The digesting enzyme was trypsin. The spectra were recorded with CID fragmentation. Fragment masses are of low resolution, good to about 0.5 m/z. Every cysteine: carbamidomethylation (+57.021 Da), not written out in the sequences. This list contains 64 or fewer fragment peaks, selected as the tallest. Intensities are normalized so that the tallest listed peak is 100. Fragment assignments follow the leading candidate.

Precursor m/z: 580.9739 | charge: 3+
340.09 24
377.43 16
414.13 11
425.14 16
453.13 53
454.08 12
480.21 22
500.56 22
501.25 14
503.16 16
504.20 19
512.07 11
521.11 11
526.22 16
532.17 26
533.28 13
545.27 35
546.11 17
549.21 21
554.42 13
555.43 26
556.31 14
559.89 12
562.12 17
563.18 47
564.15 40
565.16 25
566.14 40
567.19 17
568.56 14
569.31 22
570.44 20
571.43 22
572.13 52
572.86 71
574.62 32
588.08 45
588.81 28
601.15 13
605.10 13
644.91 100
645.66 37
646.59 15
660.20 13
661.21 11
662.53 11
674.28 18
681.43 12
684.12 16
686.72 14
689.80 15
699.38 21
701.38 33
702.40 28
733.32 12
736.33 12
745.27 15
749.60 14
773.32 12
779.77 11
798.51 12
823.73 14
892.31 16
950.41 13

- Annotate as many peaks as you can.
    480.21 y4
  559.89 y9^2+
  644.91 y11^2+
  701.38 y12^2+
  340.09 b3
  453.13 b4
  566.14 b5
  549.21 b5-17 or y5-18
  588.08 y10^2+ or b10^2+
  454.08 b4 M+1

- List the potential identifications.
  (-17.03)-QEVLLGHLDWSPVHK (99%)

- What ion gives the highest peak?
  At m/z 644.91 the ion is y11^2+, which denotes the last 11 residues (LGHLDWSPVHK), charge 2+.